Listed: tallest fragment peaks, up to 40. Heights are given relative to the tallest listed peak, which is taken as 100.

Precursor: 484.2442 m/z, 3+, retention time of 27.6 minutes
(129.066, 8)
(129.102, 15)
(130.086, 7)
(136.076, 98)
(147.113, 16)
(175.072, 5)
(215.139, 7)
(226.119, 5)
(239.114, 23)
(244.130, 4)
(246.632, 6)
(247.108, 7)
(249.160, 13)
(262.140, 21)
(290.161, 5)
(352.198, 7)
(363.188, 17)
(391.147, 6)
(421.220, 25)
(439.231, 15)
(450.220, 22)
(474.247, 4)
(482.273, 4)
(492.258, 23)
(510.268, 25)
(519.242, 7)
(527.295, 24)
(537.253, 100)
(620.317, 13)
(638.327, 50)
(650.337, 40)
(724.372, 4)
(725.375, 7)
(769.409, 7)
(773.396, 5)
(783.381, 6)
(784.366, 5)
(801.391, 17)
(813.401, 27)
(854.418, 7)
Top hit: HTLSAQYISSTDK - 99%
PTMs: none | Error: +0.5 ppm | Matched intensity: 87% | Backbone bonds with an ion: 11 of 12 | Source protein: Porin (SMUL_3013, A0AA86DZD5) | Taxon: Sulfurospirillum multivorans | Neutral mass: 1449.711 Da | Stretches of unproven order: H1-T2
Labelled peaks:
537.253,y5
136.076,imm. Y
638.327,b6
650.337,y6
813.401,y7
510.268,b5
421.220,b4-H2O
492.258,b5-H2O
239.114,b2
450.220,y4
262.140,y2
363.188,y3
801.391,b7
147.113,y1
129.102,y1-H2O
439.231,b4
620.317,b6-H2O
519.242,y5-H2O
215.139,internal-TL
352.198,b3
130.086,y1-NH3
783.381,b7-H2O
246.632,b5-H2O^2
391.147,internal-SSTD
773.396,a7
175.072,internal-SS
784.366,b7-NH3
244.130,y2-H2O
482.273,a5

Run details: Organisms in this study: Sulfurospirillum multivorans and Sulfurospirillum cavolei NBRC 109482. Proteomics of Sulfurospirillum multivorans and Sulfurospirillum cavolei to study fermentative hydrogen production. Cells were grown on pyruvate alone (fermentation) or pyruvate with fumarate as electron acceptor (respiration), and their proteomes were compared to identify the hydrogenase and enzymes involved in fermentation. Protease: trypsin. Fragmentation: HCD; instrument: Orbitrap Fusion.